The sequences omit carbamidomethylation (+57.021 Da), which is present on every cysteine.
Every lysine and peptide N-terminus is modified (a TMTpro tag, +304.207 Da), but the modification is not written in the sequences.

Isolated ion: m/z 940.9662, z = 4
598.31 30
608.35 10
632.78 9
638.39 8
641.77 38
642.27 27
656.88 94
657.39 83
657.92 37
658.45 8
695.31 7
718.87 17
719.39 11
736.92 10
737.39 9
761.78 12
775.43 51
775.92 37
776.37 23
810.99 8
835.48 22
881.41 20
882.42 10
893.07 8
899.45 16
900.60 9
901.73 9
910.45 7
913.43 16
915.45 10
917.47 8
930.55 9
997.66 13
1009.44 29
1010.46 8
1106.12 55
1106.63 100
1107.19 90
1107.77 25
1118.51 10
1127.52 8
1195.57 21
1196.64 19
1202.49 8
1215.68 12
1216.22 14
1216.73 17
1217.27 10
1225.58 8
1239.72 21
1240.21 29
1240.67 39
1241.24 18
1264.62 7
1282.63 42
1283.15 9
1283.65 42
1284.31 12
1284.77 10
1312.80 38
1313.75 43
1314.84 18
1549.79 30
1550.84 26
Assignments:
m/z 835.48: y(7)
m/z 1118.51: y(10)
m/z 1215.68: y(11)
m/z 608.35: y(11)++
m/z 1312.80: y(12)
m/z 656.88: y(12)++
m/z 736.92: y(13)++
m/z 1106.12: y(20)++
m/z 1239.72: y(23)++
m/z 1283.15: y(24)++
m/z 695.31: b(3)
m/z 881.41: b(5)
m/z 1009.44: b(6)
m/z 1195.57: b(7)
m/z 1282.63: b(8)
m/z 1549.79: b(11)
m/z 775.43: b(11)++
m/z 917.47: y(8)-NH3
m/z 882.42: b(5) isotope
m/z 1010.46: b(6) isotope
m/z 1196.64: b(7) isotope
m/z 1550.84: b(11) isotope
Peptide call: CTEEGQWSPGIPVCAPITCPPPSVPMFATLR picked at isotope +1
Estimated confidence: 40%
Runners-up: none of these (60%)
Precursor neutral mass: 3759.836 Da (M+1 peak)

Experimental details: Species sampled: Macaca mulatta. The sample: run type: fraction series; material: seminal fluid; mixed conditions: pre-THC, moderate THC, heavy THC and post-discontinuation samples plus pooled reference. The digest was prepared with trypsin. The instrument was Orbitrap Fusion. Fragments were measured at unit resolution, so match them within 0.5 m/z.